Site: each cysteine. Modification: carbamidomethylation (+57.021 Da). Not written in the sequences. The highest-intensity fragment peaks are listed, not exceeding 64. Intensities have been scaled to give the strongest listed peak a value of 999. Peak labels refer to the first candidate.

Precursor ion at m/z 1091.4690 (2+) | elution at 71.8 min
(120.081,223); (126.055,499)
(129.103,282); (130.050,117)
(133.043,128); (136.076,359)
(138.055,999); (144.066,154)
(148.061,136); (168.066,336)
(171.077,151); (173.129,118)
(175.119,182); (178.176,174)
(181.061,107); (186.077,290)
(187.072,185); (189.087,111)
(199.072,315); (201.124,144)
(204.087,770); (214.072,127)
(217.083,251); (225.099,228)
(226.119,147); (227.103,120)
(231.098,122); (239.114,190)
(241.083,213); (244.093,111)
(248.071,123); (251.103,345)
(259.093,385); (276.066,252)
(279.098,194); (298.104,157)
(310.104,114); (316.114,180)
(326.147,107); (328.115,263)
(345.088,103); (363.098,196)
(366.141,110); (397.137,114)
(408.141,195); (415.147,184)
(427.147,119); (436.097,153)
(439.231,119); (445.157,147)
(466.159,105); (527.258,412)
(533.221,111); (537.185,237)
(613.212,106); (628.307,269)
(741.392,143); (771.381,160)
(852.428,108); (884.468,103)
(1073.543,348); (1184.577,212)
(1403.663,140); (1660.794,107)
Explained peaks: 527.258: y(6) | 628.307: y(7) | 741.392: y(8) | 1073.543: y(11) | 217.083: b(2) | 852.428: y(9)-NH3 | 1184.577: y(12)-NH3 | 199.072: b(2)-H2O | 328.115: b(3)-H2O | 415.147: b(4)-H2O | 189.087: a(2) | 326.147: internal THS | 345.088: internal SCD-H2O | 363.098: internal SCD | 436.097: internal CDC | 439.231: internal LTHS | 120.081: imm(F) | 133.043: imm(C(cam))
Candidates:
- ESESCDCLQGFQLTHSLGGG 90%
Mods: only the fixed ones
Formula: C88H136N26O35S2
Calculated monoisotopic mass: 2180.9103 Da
Error: +6.0 ppm
Explained intensity: 27%
Neutral mass: 2180.923 Da
Specificity: one end was not made by the enzyme
Residues the ladder does not order: E1-S2, E3-Q9, G10-Q12, H15-G20

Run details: enzyme=trypsin. Instrument and fragmentation method: Orbitrap Fusion Lumos, HCD.